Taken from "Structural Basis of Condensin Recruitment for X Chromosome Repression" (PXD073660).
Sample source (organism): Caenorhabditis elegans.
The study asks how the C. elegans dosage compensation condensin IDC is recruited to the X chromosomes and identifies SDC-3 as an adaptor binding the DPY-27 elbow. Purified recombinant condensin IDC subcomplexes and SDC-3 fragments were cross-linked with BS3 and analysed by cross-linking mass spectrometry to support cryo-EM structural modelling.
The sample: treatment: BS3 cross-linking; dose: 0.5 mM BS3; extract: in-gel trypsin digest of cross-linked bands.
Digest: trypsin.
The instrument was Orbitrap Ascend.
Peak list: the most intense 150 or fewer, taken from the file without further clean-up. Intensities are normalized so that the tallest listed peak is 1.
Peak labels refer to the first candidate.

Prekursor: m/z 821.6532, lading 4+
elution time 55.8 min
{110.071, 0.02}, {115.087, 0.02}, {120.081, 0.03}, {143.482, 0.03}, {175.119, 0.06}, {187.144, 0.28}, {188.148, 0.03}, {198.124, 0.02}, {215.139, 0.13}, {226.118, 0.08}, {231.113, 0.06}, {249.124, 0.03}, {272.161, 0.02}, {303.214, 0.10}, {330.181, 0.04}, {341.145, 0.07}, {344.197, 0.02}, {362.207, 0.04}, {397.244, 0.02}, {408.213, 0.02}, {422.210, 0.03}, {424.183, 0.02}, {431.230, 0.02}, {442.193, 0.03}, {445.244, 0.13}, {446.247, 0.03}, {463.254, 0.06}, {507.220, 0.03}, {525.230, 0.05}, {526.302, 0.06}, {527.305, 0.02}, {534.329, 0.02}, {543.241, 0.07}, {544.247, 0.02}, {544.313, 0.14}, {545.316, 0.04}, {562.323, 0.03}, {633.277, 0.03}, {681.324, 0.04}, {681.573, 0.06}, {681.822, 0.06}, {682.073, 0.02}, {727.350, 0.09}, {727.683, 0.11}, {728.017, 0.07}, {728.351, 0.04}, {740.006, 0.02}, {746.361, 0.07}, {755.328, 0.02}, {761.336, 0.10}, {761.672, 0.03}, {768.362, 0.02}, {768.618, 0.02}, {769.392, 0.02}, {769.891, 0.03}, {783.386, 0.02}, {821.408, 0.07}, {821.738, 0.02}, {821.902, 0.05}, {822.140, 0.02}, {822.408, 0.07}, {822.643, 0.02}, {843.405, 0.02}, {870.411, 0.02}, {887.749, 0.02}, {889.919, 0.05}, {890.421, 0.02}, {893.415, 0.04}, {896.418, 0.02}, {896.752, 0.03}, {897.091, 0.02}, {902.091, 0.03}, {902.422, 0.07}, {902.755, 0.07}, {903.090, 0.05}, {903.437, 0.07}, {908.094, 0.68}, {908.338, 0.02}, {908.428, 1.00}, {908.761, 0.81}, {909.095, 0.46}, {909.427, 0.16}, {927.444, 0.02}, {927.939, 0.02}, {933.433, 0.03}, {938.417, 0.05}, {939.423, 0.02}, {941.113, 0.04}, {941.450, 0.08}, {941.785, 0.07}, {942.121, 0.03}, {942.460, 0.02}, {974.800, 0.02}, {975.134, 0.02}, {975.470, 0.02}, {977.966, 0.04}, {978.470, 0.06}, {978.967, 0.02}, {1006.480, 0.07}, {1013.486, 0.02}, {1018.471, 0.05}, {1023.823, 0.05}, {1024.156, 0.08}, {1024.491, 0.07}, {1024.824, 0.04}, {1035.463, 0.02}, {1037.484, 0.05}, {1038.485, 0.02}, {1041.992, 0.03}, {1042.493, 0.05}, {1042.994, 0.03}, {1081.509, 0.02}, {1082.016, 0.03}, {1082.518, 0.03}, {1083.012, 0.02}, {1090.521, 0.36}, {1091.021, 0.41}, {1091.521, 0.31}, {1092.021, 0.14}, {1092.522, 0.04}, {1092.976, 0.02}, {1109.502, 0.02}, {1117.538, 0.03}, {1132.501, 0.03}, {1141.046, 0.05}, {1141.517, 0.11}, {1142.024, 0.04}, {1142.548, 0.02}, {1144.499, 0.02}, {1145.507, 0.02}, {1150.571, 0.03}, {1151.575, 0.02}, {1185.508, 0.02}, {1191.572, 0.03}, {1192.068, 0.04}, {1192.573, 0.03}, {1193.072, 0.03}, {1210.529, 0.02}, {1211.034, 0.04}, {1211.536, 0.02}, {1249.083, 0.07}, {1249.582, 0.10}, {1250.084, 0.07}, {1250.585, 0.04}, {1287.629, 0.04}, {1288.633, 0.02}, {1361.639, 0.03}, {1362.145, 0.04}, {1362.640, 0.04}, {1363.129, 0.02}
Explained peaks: none
Possible peptides: unidentified
Observed mass: 3282.584 Da